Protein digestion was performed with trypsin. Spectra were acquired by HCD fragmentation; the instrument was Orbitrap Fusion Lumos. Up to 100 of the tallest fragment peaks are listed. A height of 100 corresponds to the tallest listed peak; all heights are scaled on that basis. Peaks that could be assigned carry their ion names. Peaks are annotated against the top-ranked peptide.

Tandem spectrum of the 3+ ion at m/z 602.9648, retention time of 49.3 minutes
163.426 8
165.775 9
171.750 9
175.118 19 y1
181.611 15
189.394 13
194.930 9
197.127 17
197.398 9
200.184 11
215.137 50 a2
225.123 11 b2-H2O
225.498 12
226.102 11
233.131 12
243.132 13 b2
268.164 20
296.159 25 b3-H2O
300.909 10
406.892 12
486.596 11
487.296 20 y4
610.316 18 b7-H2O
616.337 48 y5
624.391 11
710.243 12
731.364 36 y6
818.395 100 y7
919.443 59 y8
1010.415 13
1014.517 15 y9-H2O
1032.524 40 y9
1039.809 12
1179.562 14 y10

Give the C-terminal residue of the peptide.
Residue: arginine (R).

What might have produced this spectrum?
- ELAASGVM(+15.99)LTSDENVVR | firm, 99%

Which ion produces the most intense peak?
The ion y7 accounts for m/z 818.395: the last 7 residues (SDENVVR), charge 1+.